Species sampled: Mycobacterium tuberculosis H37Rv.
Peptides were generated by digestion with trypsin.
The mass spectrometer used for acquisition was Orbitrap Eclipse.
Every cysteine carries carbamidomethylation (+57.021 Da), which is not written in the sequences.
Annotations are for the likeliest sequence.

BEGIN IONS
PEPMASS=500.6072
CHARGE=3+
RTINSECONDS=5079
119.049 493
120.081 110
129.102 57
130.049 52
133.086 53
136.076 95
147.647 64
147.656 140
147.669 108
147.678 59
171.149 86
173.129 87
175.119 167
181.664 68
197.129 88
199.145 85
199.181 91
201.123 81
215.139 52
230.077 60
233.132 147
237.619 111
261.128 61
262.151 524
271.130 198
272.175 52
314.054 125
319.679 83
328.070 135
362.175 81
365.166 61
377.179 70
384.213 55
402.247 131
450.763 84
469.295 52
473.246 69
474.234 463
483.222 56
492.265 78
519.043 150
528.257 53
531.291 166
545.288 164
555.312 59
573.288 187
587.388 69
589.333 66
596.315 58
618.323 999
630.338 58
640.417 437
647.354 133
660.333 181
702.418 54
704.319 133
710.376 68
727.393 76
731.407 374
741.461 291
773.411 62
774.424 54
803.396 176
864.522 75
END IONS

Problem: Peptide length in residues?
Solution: Length: 14 residues.

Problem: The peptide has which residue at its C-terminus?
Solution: Arginine, written R.

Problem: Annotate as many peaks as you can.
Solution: 175.119 y1; 199.181 a2; 237.619 y4++; 262.151 y2; 377.179 y3; 473.246 y9++; 474.234 y4; 555.312 b5; 573.288 y5; 660.333 y6; 710.376 b7-NH3; 727.393 b7; 773.411 y7

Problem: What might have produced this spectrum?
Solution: LLDNVTALSVPDSR [very strong]

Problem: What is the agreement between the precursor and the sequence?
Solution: The error is +0.4 ppm relative to the theoretical m/z of 500.6070.